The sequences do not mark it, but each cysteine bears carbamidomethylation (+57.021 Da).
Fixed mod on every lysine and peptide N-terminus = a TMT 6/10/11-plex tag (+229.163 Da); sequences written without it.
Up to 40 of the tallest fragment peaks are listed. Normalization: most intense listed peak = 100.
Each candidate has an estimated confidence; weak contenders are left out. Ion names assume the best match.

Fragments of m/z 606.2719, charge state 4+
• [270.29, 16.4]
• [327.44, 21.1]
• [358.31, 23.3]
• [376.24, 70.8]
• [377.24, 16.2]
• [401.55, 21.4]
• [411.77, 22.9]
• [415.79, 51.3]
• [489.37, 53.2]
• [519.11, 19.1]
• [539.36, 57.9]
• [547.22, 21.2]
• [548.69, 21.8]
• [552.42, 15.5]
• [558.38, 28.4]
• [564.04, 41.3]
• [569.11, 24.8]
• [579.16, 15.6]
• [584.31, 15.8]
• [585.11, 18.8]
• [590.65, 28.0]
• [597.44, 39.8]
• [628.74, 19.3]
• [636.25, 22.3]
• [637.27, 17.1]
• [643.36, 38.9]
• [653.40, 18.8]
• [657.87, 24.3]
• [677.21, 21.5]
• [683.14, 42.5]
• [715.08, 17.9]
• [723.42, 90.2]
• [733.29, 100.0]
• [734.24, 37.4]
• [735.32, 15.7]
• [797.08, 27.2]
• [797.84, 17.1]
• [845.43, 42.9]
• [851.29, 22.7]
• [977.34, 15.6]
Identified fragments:
270.29 → y2²⁺
327.44 → y3²⁺
376.24 → y1
377.24 → y1+i
489.37 → b6²⁺
519.11 → a3
539.36 → y2
547.22 → b3
569.11 → b7²⁺
636.25 → y3-NH3
643.36 → y8²⁺
653.40 → y3
723.42 → y9²⁺
733.29 → b4
734.24 → b4+i
797.08 → y10²⁺
845.43 → y11²⁺
977.34 → b6
Match: DSDWPFCSDEDWNYK (prob. 99%)
Modifications: only the fixed ones; Elemental formula: C103[13C]8H150N22[15N]2O35S; Monoisotopic mass: 2421.0625 Da; Precursor error: -1.7 ppm; Matched intensity: 56%; Bonds covered: 8 of 14; Order not shown by the fragments: D1-D3, S8-W12

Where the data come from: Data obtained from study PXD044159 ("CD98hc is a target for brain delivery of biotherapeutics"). The sample material stems from Homo sapiens. Digestion: trypsin. Setup: Orbitrap Fusion, CID. Expect fragment mass errors of up to 0.5 m/z.